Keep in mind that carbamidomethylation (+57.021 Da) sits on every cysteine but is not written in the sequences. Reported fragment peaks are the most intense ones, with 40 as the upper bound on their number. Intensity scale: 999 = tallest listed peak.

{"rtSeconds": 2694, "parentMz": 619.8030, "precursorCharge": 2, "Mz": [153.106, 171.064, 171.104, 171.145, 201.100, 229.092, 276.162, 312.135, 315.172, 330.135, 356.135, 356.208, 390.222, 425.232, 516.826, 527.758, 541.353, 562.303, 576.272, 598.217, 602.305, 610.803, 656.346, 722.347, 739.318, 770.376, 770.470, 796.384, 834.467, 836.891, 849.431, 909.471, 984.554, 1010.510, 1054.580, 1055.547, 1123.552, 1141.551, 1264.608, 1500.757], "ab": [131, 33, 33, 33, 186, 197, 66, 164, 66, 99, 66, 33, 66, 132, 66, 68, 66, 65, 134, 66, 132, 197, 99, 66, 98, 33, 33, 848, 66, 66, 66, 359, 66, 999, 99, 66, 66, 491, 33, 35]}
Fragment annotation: y2 at 276.162, y3 at 390.222, y4 at 576.272, y6 at 796.384, y7 at 909.471, y8 at 1010.510, y9 at 1141.551, b2 at 229.092, b3 at 330.135, y5-NH3 at 722.347, y9-H2O at 1123.552, b3-H2O at 312.135, b4-H2O at 425.232, a2 at 201.100, precursor-H2O++ at 610.803
Candidate: PMTLGYWNTR
Confidence in the match: 99%
Close rivals: nothing close
Mods: none
Elemental formula: C56H83N15O15S
Share of listed intensity explained: 72%
Backbone bonds with an ion: 7 of 9
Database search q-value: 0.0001
Observed mass: 1237.591 Da

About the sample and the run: Protease for the digest: trypsin.